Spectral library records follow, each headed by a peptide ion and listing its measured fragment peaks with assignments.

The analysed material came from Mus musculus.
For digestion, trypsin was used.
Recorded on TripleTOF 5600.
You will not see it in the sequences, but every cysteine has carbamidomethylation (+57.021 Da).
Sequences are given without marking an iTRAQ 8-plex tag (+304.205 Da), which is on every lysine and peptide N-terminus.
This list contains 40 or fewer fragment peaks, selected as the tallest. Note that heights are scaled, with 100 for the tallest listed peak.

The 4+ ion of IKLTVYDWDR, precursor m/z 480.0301
110.068 29
132.079 21
136.073 66 immonium Y
141.090 23
143.100 70
145.107 33
147.108 29
158.095 33 y1-NH3
159.095 39
160.086 56
162.096 29
171.056 18
173.128 23
175.116 62 y1
188.150 19
201.183 89
203.180 44
205.189 19
219.192 32
221.194 26
304.220 20
305.205 62
305.207 66
305.218 31
321.214 23
390.305 27 a1
418.294 100 b1
436.253 20
440.282 25
451.314 39
462.313 24
476.225 100 y3
482.342 27 b3++
591.255 70 y4
742.512 23
754.317 95 y5
850.595 94 b2
853.386 31 y6
954.428 45 y7
1046.731 25 b4-H2O
Confidence in the match: high

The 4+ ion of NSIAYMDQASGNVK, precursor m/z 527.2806
104.053 11 immonium M
136.077 78 immonium Y
139.088 16
141.093 14
147.108 13
153.109 15
160.089 46
162.097 22
201.183 25
203.184 33
205.191 27
207.113 22 AY-CO internal
219.114 20
219.195 14
221.194 15
223.199 12
235.109 16 AY internal
244.094 20 DQ internal
267.117 11
317.194 10
419.250 62 b1
420.234 11
451.315 86 y1
478.281 19
478.301 14 a2
488.270 51 b2-H2O
488.288 18
506.282 100 b2
550.389 13 y2
591.376 13 a3
601.348 14
619.355 23
619.383 18 b3
690.387 17
690.408 24 b4
690.432 14
790.432 10
808.493 14 y5
853.451 11
853.481 15 b5
Confidence in the match: high